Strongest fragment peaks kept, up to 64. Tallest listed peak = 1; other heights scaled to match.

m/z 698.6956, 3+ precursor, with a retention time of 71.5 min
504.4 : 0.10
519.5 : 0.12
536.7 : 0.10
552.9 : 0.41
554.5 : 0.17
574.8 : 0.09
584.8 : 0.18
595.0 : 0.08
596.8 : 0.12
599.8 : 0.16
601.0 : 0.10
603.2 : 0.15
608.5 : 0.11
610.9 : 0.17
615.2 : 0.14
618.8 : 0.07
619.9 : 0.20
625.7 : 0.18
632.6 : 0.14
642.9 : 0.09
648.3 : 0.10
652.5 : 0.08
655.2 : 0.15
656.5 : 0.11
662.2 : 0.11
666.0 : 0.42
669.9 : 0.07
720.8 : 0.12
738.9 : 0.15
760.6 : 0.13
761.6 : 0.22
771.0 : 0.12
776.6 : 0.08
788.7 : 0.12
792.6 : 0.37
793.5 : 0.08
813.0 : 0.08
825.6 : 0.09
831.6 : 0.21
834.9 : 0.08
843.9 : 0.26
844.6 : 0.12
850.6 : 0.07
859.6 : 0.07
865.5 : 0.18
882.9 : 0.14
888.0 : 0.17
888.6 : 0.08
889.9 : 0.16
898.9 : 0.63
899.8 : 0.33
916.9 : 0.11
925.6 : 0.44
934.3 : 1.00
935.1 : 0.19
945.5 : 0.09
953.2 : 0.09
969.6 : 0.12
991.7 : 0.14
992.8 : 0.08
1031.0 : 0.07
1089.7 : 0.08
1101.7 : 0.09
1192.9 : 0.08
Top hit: VKAPDYKTAETELESSVAR
Probability: 0.99
Modified residues: none
Precursor error: +0.4 ppm
Explained intensity: 28%
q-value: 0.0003
From protein: Translation initiation factor 2 subunit alpha (eif2a, A0A558G7Y3)
Residues: 225-243
Species: Haloferax volcanii
Measured neutral mass: 2093.065 Da
Residues whose order the peaks leave open: P4-D5, Y6-E12, S15-R19
Labelled peaks:
| m/z | ion |
|---|---|
| 519.5 | y5 |
| 648.3 | y6 |
| 666.0 | y18 3+ |
| 761.6 | y7 |
| 788.7 | b14 2+ |
| 792.6 | y14 2+ |
| 898.9 | y16 2+ |
| 934.3 | y17 2+ |

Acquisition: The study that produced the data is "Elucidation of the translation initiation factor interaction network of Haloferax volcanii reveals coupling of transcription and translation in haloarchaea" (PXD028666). This sample is of Haloferax volcanii origin. Recorded for this sample: material: cytoplasmic extract, nickel affinity eluate; extract: His6-tag co-affinity isolation, tryptic digest. Digestion: trypsin. For these measurements the instrument was LTQ Orbitrap Velos and fragmentation was done by CID. Low-resolution MS/MS; allow 0.5 m/z on fragment masses.